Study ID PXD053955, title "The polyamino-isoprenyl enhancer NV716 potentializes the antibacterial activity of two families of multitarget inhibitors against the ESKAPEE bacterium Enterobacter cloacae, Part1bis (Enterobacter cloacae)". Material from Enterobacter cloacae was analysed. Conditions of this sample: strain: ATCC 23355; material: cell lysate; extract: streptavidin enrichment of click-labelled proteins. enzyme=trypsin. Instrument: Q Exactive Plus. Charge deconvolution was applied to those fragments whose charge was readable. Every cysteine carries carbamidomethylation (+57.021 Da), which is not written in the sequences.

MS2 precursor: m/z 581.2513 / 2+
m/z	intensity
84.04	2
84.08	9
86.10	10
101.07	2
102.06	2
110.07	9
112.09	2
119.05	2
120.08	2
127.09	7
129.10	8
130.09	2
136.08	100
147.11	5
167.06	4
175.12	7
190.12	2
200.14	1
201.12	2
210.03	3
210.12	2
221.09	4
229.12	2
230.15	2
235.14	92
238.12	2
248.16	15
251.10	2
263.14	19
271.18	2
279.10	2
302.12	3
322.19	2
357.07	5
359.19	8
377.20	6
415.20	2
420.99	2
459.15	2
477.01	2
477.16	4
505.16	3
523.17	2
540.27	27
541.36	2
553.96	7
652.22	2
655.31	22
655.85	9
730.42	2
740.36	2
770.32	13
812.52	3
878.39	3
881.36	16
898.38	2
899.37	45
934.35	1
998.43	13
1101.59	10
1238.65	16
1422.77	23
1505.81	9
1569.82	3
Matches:
1. YVEDN[Deamidated]YETK (firm)
Chemical formula: C51H72N10O21 | Calculated mass: 1160.4873 Da | Mass error: +0.6 ppm | Matched intensity: 67% | Cleavages seen: 7 of 8 | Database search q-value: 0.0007 | Protein match: Acetate kinase (ackA, A0A7H8UET2) | Protein positions: 288-296 | Neutral mass: 1160.488 Da
Fragment annotation: 147.11 (y1), 248.16 (y2), 377.20 (y3), 540.27 (y4), 770.32 (y6), 899.37 (y7), 998.43 (y8), 263.14 (b2), 129.10 (y1-18), 130.09 (y1-17), 230.15 (y2-18), 359.19 (y3-18), 881.36 (y7-18), 235.14 (a2), 201.12 (internal-VE-28), 229.12 (internal-VE), 251.10 (internal-N[Deamidated]Y-28), 279.10 (internal-N[Deamidated]Y), 523.17 (internal-EDN[Deamidated]Y), 84.04 (E-18 immonium), 84.08 (K-17 immonium), 102.06 (E immonium), 136.08 (Y immonium)